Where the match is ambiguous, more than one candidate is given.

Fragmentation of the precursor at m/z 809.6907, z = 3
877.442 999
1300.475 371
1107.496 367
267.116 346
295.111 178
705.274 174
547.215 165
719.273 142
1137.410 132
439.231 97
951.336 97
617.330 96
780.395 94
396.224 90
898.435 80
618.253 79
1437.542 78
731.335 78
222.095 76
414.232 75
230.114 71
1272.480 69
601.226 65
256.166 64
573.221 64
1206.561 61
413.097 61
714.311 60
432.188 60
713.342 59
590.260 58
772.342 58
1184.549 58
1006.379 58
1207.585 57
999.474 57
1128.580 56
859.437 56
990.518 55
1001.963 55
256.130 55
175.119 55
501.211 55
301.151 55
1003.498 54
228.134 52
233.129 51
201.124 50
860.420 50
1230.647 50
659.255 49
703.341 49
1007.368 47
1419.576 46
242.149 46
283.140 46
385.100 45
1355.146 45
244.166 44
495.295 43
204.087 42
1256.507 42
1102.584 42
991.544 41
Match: MYMSEHGDWYHIPYGNDAIK (confidence 90%)
Formula: C110H151N27O32S2
Monoisotopic mass: 2426.0460 Da
Error: +1.8 ppm
Backbone bonds with an ion: 8 of 19
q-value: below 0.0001
Neutral mass: 2426.050 Da
Order not fixed by the main ion series: M1-Y2, M3-D8, G15-K20
Peak identities:
877.442 999 = y8
1300.475 371 = b10
1107.496 367 = n/a
267.116 346 = a2
295.111 178 = b2
705.274 174 = n/a
547.215 165 = internal-PYGND
719.273 142 = b11(2+)
1137.410 132 = b9
439.231 97 = y8(2+)
951.336 97 = b8
617.330 96 = y6
780.395 94 = y7
396.224 90 = n/a
898.435 80 = n/a
618.253 79 = internal-PYGNDA
1437.542 78 = b11
731.335 78 = n/a
222.095 76 = n/a
414.232 75 = n/a
230.114 71 = n/a
1272.480 69 = a10
601.226 65 = n/a
256.166 64 = n/a
573.221 64 = n/a
1206.561 61 = n/a
413.097 61 = n/a
714.311 60 = n/a
432.188 60 = internal-PYGN
713.342 59 = n/a
590.260 58 = n/a
772.342 58 = n/a
1184.549 58 = n/a
1006.379 58 = n/a
1207.585 57 = n/a
999.474 57 = n/a
1128.580 56 = n/a
859.437 56 = y8-H2O
990.518 55 = y9
1001.963 55 = n/a
256.130 55 = n/a
175.119 55 = n/a
501.211 55 = n/a
301.151 55 = n/a
1003.498 54 = n/a
228.134 52 = n/a
233.129 51 = n/a
201.124 50 = n/a
860.420 50 = y8-NH3
1230.647 50 = n/a
659.255 49 = n/a
703.341 49 = n/a
1007.368 47 = n/a
1419.576 46 = n/a
242.149 46 = n/a
283.140 46 = n/a
385.100 45 = n/a
1355.146 45 = n/a
244.166 44 = n/a
495.295 43 = n/a
204.087 42 = n/a
1256.507 42 = n/a
1102.584 42 = n/a
991.544 41 = n/a
Another precursor seems to contribute: TAGALVPDSFDDLGNK, 2+, precursor 810.40. Ions: 230.11 b3, 301.15 b4, 414.23 b5, 1107.50 y10, 1206.56 y11

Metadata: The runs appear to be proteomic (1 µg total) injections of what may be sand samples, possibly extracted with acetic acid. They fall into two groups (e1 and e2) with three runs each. Peptides were generated by digestion with trypsin. Precursor fragmentation: HCD.